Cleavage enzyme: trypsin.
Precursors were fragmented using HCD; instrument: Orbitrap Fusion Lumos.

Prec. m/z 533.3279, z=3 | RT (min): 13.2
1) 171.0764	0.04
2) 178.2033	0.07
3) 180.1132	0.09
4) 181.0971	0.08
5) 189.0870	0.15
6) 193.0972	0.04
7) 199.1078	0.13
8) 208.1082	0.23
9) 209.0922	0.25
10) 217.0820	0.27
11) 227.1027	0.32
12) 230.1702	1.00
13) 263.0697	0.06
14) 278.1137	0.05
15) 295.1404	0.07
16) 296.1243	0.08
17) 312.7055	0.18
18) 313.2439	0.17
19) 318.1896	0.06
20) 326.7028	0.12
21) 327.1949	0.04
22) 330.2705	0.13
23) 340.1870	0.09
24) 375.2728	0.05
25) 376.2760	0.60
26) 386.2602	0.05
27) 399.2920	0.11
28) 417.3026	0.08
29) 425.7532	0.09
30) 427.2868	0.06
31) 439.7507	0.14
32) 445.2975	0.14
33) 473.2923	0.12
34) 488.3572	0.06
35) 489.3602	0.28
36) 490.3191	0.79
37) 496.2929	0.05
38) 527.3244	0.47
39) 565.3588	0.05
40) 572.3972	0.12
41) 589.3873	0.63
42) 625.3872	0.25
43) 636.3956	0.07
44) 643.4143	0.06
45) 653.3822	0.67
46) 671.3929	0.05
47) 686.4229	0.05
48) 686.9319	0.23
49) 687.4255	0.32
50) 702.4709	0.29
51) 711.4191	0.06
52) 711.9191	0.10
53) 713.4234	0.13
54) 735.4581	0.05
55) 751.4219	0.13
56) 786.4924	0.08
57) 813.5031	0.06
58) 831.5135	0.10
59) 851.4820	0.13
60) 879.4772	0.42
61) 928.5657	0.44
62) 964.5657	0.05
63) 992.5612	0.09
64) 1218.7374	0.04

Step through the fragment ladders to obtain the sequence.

Precursor at m/z 533.3279 and 3+, hence neutral mass 1596.962 Da.

Take water plus a proton (19.018) as the start and read the y series from the C-terminus:
y1 376.2760: +357.2582 = K(+229.16)
y2 490.3191: +114.0431 = N
y3 589.3873: +99.0682 = V
y4 702.4709: +113.0836 = L/I
y5 831.5135: +129.0426 = E
y6 928.5657: +97.0522 = P
What remains between the final y ion and the whole peptide (MH+)? 669.40 = an unresolved gap

What the steps support is [669.40 Da]PELVNK(+229.16); they leave the rest open. L stands for leucine or isoleucine, which have the same mass.

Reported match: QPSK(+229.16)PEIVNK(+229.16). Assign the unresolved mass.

QPSK(+229.16) accounts for the 669.40 gap (calc. 669.401).
Its calculated mass is 1596.960 Da, and the precursor gives 1596.962.

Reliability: confident
What each peak is: int PE-28 (199.1078), b2-18 (208.1082), b2-17 (209.0922), int PE (227.1027), intact tag (230.1702), b3-18 (295.1404), b3-17 (296.1243), b4-18^2 (326.7028), b4-17^2 (327.1949), int PEI (340.1870), y1 (376.2760), int SK(+229.16)-28 (417.3026), int SK(+229.16)-18 (427.2868), b6-18^2 (439.7507), int SK(+229.16) (445.2975), y2-17 (473.2923), y2 (490.3191), b7-18^2 (496.2929), parent-18^3 (527.3244), y3 (589.3873), y7^2 (643.4143), b4-17 (653.3822), int SK(+229.16)PE (671.3929), y8^2 (686.9319), y4 (702.4709), y9^2 (735.4581), y5-18 (813.5031), y5 (831.5135), b6-17 (879.4772), y6 (928.5657), b7-17 (992.5612)